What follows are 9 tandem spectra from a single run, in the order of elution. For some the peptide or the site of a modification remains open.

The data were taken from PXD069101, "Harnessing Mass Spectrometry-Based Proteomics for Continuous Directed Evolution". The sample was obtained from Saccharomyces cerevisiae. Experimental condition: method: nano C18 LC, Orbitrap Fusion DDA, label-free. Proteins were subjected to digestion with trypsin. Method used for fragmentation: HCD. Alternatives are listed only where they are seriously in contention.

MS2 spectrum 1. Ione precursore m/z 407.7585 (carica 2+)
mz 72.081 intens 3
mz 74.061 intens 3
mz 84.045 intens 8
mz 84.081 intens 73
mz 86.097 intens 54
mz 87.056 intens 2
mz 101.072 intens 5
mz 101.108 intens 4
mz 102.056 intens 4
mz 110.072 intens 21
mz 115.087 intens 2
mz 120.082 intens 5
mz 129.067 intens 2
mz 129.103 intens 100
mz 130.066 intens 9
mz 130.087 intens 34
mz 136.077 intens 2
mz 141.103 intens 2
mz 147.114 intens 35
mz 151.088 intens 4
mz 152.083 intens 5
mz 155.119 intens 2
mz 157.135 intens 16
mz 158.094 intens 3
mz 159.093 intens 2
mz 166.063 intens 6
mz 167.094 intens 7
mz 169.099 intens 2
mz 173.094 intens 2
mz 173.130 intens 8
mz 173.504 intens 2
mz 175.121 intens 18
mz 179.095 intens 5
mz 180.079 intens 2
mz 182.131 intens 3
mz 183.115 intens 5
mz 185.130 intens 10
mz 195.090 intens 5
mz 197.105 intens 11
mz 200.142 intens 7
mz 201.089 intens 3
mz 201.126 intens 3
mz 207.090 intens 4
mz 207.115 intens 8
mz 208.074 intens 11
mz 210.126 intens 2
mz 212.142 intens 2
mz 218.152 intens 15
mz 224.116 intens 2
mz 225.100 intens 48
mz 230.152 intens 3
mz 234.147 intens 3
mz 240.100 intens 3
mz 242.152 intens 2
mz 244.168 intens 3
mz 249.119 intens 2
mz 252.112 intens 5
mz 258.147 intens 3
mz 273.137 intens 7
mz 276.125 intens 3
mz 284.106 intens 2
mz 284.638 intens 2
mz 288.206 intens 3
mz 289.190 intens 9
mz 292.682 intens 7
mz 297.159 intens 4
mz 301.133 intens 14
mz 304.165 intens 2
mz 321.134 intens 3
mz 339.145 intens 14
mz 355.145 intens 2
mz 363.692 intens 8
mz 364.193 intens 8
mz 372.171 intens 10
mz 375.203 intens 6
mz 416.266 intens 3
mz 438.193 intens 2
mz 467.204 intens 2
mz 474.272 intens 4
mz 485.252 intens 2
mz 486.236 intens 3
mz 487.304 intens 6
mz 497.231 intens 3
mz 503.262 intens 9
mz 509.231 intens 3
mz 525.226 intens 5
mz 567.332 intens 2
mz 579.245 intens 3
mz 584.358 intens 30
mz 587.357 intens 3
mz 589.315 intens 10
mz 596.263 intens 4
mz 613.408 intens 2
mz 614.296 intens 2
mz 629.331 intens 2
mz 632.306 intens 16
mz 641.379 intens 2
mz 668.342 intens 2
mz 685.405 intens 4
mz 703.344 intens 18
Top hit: KTPAQLR via the M+1 peak [90%]
Mods: none | Protein: Sulfate adenylyltransferase (MET3, P08536) | Observed mass: 813.502 Da (M+1 peak)
Ion assignments:
imm K-17	84.081
imm L/I	86.097
y5	584.358
y1	175.121
imm Q-17	84.045
y5^2	292.682
y4	487.304
imm Q	101.072
y6	685.405
a1	101.108
imm T	74.061
y2	288.206
y1-17	158.094
b2	230.152
y3	416.266
b2-18	212.142
y5-17	567.332

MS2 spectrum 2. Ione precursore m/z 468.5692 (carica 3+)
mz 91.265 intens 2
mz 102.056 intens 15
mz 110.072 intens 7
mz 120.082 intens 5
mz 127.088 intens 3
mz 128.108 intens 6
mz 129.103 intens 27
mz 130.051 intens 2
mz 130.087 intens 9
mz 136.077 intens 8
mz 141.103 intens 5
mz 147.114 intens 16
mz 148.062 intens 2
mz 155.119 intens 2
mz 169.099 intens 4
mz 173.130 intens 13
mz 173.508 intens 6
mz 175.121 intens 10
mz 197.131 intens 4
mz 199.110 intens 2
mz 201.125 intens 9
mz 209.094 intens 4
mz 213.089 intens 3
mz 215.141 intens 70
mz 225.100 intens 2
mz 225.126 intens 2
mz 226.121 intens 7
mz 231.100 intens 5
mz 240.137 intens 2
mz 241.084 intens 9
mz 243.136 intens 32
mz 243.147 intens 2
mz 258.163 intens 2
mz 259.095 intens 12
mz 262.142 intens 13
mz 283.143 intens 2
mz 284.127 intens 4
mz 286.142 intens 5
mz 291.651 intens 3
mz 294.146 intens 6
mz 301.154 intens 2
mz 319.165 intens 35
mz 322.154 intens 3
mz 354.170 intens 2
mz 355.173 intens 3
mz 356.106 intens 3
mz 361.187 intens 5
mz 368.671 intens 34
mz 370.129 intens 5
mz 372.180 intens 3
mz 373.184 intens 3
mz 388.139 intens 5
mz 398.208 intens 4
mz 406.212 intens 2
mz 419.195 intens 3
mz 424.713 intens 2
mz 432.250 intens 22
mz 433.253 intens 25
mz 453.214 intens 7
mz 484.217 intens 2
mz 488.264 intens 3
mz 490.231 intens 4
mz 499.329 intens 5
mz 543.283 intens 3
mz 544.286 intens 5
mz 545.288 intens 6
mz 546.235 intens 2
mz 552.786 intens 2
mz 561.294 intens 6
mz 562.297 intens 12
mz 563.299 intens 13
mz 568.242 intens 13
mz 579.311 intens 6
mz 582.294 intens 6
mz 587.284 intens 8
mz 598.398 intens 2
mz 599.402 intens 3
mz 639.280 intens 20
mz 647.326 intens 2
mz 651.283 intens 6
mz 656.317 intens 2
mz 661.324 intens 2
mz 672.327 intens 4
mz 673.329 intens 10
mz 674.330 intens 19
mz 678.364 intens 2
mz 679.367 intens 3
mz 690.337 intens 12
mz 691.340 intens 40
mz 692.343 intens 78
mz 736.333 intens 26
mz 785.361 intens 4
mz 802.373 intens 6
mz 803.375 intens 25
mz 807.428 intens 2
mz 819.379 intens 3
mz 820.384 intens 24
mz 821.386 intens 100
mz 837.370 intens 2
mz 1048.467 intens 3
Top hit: not identified
Observed mass: 1402.686 Da

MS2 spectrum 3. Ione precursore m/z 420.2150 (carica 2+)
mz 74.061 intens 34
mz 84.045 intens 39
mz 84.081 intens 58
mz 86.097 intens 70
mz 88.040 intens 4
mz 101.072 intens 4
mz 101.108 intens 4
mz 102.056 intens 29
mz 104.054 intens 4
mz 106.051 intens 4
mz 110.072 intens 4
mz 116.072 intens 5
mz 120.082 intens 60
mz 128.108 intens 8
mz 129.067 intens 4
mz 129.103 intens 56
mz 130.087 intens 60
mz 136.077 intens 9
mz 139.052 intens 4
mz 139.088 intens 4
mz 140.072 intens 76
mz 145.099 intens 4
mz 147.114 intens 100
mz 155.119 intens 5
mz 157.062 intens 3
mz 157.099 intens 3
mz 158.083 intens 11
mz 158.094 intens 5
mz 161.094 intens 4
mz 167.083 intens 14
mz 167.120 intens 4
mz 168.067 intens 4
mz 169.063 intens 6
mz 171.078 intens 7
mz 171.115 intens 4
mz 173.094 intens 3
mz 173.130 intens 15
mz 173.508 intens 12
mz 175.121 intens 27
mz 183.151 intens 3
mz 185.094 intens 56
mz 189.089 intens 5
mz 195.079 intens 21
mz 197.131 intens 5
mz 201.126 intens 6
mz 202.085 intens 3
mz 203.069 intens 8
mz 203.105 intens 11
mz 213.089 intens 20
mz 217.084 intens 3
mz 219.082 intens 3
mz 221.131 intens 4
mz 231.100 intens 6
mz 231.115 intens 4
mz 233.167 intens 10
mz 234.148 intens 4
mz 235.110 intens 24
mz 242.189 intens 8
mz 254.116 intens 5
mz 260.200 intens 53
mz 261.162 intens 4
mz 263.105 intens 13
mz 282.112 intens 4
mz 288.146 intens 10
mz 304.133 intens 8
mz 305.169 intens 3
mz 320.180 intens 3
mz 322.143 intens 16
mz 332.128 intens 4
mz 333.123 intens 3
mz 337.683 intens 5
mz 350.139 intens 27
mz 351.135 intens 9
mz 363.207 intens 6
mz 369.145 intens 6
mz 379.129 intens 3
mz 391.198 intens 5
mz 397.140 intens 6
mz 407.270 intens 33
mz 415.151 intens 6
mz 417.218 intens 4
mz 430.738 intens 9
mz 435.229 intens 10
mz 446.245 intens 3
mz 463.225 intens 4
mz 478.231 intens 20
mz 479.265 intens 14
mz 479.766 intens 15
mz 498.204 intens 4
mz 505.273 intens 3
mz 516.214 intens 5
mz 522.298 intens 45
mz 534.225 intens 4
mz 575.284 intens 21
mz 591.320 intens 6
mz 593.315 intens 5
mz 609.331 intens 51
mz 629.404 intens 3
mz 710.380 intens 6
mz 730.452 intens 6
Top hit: ETSN[+0.9840]FIK [99%]
Mods: deamidation on N4 | Protein: Elongation factor 1-alpha (TEF1, P02994) | Observed mass: 838.415 Da
Ion assignments:
y1	147.114
imm L/I	86.097
imm F	120.082
y1-17	130.087
imm K-17	84.081
y1-18	129.103
y2	260.200
y5	609.331
y4	522.298
imm E-18	84.045
imm T	74.061
y3	407.270
a1	102.056
int. SN[+0.9840]F	350.139
b2-18	213.089
a2	203.105
y2-18	242.189
y5-18	591.320
y6	710.380
b2	231.100
b4-18	415.151
int. SN[+0.9840]FI	463.225
int. SN[+0.9840]F-18	332.128
imm K	101.108
y5^2	305.169
y4-17	505.273

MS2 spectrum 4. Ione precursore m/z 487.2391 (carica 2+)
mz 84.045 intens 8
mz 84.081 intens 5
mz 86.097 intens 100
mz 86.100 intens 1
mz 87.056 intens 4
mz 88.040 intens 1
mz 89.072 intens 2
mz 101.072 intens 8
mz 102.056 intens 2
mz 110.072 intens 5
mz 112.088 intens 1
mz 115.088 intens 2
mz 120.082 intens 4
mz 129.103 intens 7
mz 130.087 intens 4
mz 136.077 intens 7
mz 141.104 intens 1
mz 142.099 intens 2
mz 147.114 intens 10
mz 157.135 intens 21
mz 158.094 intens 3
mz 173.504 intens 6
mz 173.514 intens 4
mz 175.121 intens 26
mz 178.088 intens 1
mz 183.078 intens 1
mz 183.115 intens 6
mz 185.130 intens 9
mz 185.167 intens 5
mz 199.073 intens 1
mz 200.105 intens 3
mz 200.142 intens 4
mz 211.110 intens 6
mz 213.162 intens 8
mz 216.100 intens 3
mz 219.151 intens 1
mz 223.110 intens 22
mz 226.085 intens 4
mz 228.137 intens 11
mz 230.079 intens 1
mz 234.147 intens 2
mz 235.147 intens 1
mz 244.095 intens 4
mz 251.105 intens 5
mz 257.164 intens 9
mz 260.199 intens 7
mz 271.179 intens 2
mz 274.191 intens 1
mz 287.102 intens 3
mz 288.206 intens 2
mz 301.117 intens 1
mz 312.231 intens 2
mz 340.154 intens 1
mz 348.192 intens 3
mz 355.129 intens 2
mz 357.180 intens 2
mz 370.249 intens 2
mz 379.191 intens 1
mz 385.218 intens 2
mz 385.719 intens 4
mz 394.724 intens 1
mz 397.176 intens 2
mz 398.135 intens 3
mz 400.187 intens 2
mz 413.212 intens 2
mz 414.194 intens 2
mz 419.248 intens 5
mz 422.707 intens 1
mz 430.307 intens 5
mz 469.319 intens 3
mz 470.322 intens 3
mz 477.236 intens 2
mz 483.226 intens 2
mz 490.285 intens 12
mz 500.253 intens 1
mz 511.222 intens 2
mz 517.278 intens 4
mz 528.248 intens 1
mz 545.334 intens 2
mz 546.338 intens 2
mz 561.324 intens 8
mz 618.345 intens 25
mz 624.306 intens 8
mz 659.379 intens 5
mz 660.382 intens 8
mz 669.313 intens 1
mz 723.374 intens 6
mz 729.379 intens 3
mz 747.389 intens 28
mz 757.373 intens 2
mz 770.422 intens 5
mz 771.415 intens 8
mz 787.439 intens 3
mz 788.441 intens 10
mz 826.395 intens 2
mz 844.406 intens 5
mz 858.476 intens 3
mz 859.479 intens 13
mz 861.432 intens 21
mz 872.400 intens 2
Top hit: SYVFENSK [90%]
Mods: none | Protein: Homocysteine/cysteine synthase (MET17, P06106) | Observed mass: 972.464 Da
Ion assignments:
a2	223.110
y1	147.114
y5	624.306
imm E-18	84.045
y1-18	129.103
imm Y	136.077
y6	723.374
imm K-17	84.081
b2	251.105
imm N	87.056
y1-17	130.087
imm F	120.082
y3	348.192
imm E	102.056
y2	234.147
y4	477.236

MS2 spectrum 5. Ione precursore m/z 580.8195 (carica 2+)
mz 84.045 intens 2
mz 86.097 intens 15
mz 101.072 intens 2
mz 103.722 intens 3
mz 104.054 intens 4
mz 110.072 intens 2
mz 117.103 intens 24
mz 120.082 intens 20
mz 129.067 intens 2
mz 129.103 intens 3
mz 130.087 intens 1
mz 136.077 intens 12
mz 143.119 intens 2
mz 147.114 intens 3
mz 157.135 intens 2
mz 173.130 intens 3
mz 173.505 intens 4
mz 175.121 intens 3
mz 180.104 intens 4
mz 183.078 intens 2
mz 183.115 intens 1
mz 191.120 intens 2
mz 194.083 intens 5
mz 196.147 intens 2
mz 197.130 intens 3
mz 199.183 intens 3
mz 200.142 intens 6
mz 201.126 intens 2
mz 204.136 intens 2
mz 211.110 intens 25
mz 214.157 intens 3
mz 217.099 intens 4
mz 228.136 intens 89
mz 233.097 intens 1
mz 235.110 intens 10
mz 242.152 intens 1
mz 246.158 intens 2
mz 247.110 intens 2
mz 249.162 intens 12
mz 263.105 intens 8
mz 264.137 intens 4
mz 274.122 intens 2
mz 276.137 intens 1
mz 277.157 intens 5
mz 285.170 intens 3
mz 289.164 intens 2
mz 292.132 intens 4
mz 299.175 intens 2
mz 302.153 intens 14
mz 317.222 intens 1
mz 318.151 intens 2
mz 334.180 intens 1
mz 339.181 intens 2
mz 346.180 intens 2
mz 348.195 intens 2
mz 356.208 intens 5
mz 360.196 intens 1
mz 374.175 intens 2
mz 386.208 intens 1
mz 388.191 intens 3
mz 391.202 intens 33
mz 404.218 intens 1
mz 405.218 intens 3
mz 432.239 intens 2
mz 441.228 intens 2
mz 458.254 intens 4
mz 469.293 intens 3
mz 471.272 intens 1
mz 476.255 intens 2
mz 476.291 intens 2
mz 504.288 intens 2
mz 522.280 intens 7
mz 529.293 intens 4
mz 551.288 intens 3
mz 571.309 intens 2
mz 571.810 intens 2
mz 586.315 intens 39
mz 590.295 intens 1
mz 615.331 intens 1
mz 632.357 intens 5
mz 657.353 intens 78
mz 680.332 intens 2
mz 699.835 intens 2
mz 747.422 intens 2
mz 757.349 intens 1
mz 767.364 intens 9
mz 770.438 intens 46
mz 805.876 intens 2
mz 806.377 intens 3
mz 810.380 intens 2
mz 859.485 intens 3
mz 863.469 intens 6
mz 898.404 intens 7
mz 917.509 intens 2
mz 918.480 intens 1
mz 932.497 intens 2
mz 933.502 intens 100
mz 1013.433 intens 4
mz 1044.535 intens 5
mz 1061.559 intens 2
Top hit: VQYIAGARPW [99%]
Mods: none | Protein: NADP-specific glutamate dehydrogenase 1 (GDH1, P07262) | Observed mass: 1159.624 Da
Ion assignments:
y8	933.502
b2	228.136
y6	657.353
y7	770.438
y5	586.315
b3	391.202
b2-17	211.110
imm L/I	86.097
y2	302.153
int. YI-28	249.162
imm Y	136.077
a2	200.142
int. YI	277.157
y9-17	1044.535
int. AGAR	356.208
int. QY	292.132
y3	458.254
y4	529.293
int. QY-28	264.137
b8	859.485
int. QYI	405.218
int. GAR	285.170
b3-17	374.175
imm Q	101.072
precursor-18^2	571.810
b4	504.288
a4	476.291
y3-17	441.228
int. YIA	348.195
imm Q-17	84.045
y9	1061.559
int. QYIA	476.255
int. AG	129.067
int. IAG	242.152

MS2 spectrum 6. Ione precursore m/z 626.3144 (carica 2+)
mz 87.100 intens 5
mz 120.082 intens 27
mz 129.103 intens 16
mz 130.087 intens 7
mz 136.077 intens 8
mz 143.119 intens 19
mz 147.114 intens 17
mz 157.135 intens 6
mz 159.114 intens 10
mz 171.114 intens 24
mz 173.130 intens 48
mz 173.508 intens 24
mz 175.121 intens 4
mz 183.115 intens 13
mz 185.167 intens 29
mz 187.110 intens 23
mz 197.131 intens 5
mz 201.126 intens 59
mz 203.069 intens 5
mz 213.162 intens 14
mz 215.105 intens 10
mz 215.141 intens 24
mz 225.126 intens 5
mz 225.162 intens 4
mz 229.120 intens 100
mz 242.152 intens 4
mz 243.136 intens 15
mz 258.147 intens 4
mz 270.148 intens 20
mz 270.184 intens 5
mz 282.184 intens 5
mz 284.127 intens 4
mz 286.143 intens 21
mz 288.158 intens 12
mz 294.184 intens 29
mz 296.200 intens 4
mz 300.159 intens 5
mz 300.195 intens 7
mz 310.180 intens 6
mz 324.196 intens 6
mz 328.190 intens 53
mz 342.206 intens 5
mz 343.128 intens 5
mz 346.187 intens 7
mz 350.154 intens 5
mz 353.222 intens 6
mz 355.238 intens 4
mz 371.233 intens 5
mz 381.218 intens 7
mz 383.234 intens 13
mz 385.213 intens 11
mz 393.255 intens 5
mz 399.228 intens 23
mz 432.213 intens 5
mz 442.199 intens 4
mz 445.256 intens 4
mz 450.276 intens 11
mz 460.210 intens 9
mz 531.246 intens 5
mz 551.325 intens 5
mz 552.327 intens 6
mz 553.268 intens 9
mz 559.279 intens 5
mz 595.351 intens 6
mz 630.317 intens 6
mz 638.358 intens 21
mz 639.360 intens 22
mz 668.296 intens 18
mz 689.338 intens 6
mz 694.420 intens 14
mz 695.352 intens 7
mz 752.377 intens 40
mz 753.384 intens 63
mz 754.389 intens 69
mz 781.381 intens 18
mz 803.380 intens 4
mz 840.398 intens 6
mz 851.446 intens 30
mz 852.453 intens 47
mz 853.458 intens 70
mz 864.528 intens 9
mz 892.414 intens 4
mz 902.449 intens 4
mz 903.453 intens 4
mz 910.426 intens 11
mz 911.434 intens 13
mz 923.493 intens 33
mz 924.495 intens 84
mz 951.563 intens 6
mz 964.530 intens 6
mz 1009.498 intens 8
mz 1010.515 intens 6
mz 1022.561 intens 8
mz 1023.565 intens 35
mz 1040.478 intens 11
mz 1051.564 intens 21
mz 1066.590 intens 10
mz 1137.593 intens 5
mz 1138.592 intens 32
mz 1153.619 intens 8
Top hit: ELVELN[+0.9840]GFSDK [90%]
Mods: deamidation on N6 | Protein: Protein arginine N-methyltransferase 1 (HMT1, P38074) | Observed mass: 1250.614 Da
Ion assignments:
imm F	120.082
a2	215.141
y7	781.381
y6	668.296
y1	147.114
y1-18	129.103
b2	243.136
y8 iso1	911.434
y8	910.426
y5	553.268
y9	1009.498
y1-17	130.087
b3-18	324.196
b3	342.206
b2-18	225.126
y8-18	892.414
b8	903.453

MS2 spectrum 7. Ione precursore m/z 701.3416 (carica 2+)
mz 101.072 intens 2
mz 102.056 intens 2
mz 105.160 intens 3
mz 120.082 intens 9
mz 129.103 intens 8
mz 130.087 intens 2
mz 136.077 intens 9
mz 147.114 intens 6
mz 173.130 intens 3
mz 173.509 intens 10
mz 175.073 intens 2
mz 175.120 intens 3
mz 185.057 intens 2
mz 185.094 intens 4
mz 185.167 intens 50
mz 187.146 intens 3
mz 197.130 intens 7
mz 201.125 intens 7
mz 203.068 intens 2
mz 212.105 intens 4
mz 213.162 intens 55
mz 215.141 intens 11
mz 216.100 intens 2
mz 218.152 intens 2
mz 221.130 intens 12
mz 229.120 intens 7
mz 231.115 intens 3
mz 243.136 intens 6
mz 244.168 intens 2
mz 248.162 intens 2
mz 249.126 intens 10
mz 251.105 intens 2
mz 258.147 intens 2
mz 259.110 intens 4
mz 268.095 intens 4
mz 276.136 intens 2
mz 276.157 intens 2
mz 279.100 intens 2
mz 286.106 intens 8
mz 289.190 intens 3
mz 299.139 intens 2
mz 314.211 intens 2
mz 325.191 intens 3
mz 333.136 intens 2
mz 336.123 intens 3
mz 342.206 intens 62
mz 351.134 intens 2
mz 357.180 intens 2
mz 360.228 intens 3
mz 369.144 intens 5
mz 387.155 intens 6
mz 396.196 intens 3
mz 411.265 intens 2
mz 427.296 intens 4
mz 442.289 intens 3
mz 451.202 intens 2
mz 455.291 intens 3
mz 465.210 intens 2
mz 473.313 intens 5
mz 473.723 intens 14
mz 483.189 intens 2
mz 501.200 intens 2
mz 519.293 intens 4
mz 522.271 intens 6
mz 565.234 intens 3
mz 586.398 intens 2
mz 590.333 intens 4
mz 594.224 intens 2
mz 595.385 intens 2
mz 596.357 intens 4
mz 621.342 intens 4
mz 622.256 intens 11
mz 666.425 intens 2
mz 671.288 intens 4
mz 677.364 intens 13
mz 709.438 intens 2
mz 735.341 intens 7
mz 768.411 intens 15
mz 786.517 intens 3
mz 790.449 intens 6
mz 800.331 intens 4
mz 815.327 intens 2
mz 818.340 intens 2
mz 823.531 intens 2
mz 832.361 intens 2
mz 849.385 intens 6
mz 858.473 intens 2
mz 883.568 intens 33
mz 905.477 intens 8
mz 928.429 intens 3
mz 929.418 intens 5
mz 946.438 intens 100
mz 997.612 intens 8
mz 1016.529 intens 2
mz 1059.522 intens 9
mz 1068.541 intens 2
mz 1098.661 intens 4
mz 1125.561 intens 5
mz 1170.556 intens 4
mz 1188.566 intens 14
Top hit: EFGYDISAGSISR [90%]
Mods: none | Protein: Non-selective voltage-gated ion channel 1 (POR1, P04840) | Observed mass: 1400.669 Da
Ion assignments:
y7	677.364
a2	249.126
imm Y	136.077
imm F	120.082
y9	905.477
y8	790.449
y11	1125.561
y5	519.293
y6	590.333
b2-18	259.110
y1	175.120
a1	102.056
y10	1068.541
b5-18	594.224

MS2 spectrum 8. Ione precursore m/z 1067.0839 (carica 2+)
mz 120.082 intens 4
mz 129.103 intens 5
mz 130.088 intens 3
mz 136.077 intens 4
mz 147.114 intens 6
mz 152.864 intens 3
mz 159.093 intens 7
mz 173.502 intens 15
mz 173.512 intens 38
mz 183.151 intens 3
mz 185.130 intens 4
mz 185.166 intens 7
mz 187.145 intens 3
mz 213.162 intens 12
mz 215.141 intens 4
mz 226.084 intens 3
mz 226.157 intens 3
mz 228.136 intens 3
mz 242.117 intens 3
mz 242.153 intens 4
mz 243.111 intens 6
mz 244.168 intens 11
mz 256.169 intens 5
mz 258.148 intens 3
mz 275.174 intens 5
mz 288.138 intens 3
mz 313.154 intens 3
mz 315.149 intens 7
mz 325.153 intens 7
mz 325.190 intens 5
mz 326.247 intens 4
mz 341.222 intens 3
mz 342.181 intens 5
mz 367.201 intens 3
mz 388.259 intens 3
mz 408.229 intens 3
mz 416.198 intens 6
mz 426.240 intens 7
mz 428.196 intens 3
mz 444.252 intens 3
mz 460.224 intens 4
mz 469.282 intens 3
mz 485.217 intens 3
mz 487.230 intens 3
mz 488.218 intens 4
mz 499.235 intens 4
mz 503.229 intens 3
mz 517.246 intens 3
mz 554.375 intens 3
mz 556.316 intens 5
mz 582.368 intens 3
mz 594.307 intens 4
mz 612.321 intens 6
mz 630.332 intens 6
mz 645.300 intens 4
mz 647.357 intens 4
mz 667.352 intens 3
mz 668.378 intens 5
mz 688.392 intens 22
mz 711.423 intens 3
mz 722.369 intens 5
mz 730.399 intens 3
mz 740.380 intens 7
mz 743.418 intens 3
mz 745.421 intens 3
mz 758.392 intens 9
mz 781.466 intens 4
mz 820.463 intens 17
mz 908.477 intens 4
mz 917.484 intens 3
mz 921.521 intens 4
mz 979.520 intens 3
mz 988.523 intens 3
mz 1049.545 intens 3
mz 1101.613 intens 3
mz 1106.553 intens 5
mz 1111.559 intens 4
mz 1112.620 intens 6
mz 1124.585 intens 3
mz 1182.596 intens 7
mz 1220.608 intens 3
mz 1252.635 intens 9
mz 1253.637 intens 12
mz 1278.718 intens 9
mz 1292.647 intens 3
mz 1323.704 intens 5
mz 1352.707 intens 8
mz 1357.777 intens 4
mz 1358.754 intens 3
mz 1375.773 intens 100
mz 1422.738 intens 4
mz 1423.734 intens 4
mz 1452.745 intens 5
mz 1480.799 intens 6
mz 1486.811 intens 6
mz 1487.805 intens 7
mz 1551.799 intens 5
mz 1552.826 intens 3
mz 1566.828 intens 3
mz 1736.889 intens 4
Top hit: IAASTWQPPIFTPTYALQK [99%]
Mods: none | Protein: Dethiobiotin synthetase (BIO4, P53630) | Observed mass: 2132.153 Da
Ion assignments:
y12	1375.773
y12^2	688.392
y7	820.463
y11	1278.718
b7	758.392
int. WQ	315.149
imm W	159.093
b5-18	426.240
y13-17 iso1	1487.805
b7-18	740.380
y1	147.114
y13-17	1486.811
b6	630.332
int. TWQ	416.198
b6-18	612.321
y2	275.174
int. PPIFT	556.316
b3	256.169
b4-18	325.190
y1-18	129.103
int. LQ	242.153
imm Y	136.077
y8	921.521
b2	185.130
y12-18	1357.777
imm F	120.082
y12-17	1358.754
b5	444.252
int. TW	288.138
y1-17	130.088
y2-17	258.148
a7	730.399
y13-18^2	743.418
y3	388.259
int. STWQ	503.229

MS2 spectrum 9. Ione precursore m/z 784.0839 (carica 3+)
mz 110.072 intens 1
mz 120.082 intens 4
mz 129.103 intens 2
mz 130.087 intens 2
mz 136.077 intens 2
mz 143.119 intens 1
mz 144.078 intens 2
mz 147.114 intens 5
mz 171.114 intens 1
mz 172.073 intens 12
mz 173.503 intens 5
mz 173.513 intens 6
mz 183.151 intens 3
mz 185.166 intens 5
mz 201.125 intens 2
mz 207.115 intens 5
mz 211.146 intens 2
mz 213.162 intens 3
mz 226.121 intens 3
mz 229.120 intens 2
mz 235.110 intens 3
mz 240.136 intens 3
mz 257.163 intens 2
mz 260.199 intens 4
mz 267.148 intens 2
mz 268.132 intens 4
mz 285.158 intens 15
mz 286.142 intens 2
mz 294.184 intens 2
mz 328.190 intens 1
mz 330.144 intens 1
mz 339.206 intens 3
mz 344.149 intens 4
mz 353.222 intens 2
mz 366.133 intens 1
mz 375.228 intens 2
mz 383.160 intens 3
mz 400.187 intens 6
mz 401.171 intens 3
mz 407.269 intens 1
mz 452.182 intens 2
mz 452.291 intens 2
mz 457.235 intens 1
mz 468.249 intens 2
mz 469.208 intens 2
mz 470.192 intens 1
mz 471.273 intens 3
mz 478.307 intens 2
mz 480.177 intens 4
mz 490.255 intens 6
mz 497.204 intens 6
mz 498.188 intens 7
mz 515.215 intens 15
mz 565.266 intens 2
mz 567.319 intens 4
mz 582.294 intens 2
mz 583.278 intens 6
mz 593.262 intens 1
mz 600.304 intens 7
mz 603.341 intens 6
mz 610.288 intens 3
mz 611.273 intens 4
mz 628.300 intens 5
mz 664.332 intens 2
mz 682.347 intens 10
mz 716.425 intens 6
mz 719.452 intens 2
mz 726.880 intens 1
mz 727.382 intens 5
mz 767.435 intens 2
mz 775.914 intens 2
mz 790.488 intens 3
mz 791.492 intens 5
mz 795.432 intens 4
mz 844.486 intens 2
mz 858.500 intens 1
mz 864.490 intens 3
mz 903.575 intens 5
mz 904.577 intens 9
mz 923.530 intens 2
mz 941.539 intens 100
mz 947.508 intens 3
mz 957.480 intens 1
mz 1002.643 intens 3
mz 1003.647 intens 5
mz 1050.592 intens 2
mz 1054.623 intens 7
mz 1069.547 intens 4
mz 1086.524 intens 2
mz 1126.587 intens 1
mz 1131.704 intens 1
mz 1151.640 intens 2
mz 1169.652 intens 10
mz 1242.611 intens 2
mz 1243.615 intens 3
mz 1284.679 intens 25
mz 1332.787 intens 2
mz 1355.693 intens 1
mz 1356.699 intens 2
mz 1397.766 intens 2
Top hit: VLDEPSNHLDTTGLDALVEALK [70%]; else anything else [30%]
Observed mass: 2349.230 Da
Ion assignments:
a2	185.166
y1	147.114
y20^2	1069.547
y2	260.199
y18^2	947.508
b2	213.162
y1-18	129.103
y1-17	130.087
b3	328.190
y8	858.500
imm H	110.072
b4	457.235